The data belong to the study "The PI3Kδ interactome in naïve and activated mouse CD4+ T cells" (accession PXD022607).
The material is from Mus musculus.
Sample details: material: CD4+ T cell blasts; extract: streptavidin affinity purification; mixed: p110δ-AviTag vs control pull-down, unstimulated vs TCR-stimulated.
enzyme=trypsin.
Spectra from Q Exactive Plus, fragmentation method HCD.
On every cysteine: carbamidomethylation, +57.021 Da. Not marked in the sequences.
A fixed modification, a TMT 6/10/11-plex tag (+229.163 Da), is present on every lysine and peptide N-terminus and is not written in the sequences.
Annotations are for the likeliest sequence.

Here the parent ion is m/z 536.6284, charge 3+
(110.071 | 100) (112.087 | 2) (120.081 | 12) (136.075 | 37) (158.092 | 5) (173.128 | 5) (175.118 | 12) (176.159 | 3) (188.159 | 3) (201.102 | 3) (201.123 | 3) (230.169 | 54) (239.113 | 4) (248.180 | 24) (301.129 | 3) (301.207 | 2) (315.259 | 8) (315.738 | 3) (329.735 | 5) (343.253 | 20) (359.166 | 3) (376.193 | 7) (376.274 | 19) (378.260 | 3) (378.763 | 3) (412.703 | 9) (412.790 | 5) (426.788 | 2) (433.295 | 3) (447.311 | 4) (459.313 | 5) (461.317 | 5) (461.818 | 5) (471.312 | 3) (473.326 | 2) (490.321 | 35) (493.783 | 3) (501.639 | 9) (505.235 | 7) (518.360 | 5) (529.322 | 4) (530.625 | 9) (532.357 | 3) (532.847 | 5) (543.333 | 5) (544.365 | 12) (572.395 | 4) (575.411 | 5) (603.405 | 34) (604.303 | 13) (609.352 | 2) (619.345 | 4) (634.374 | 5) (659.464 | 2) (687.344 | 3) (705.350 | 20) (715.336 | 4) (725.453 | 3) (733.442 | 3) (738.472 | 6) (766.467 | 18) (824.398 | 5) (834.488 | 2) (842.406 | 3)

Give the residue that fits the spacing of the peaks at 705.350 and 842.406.
The spacing comes out at 137.056. That corresponds to histidine (H), residue mass 137.059.

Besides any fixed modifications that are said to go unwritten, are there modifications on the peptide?
No, none to report.

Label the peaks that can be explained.
Imm-H 110.071
Imm-R-NH3 112.087
Imm-F 120.081
Imm-Y 136.075
y1-NH3 158.092
internal-TV-CO 173.128
y1 175.118
internal-TV 201.123
tag ion 230.169
internal-HT 239.113
internal-YH 301.129
a1 315.259
b1 343.253
y3-NH3 359.166
y3 376.193
y7-H2O^2+ 412.703
b2 490.321
b6-H2O^2+ 493.783
y4 505.235
precursor-H2O^3+ 530.625
a3 575.411
b3 603.405
y5 604.303
y6-H2O 687.344
y6 705.350
a4 738.472
b4 766.467
y7-H2O 824.398
y7 842.406

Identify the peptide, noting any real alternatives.
LFLYHTVENSR - 99%

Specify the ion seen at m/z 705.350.
The signal at m/z 705.350 corresponds to y6, namely the last 6 residues (TVENSR), charge 1+.

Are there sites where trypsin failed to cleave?
It has none.